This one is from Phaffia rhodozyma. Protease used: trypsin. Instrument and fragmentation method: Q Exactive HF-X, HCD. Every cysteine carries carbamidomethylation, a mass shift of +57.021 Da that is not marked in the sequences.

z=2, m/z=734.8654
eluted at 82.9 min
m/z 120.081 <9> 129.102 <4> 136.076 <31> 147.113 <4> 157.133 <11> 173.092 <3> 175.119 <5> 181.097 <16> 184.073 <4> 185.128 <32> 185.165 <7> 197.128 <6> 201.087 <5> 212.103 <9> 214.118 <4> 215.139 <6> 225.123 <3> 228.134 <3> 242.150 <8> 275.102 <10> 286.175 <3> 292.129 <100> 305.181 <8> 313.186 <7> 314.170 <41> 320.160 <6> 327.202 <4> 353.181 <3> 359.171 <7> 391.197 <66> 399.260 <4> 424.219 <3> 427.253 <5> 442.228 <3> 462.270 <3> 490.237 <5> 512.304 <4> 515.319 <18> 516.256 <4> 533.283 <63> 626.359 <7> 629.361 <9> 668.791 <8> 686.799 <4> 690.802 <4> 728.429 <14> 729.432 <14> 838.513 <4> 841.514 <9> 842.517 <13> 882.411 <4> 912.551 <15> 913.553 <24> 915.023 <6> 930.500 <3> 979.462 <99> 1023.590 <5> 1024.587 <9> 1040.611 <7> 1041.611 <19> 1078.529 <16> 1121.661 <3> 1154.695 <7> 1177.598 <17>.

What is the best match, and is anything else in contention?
{"YQVVPFSDPNFR": 0.99}

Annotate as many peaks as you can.
b2+: 292.129
y8+: 979.462
b3+: 391.197
y4+: 533.283
imm(Y): 136.076
y10+: 1177.598
y9+: 1078.529
b2-NH3+: 275.102
internal-PN: 212.103
imm(F): 120.081
y6-H2O++: 359.171
internal-VP: 197.128
y8++: 490.237
y1+: 175.119
internal-QVV: 327.202
y7+: 882.411
y4-NH3+: 516.256
internal-QV: 228.134
Likely interfering peptide: LAEIQAIVNPISAK (2+, m/z 733.93): y1+ 147.113, b2+ 185.128, y3+ 305.181, b3+ 314.170, b4+ 427.253, y5+ 515.319, y6+ 629.361, y7+ 728.429, y8+ 841.514, y9+ 912.551, y10+ 1040.611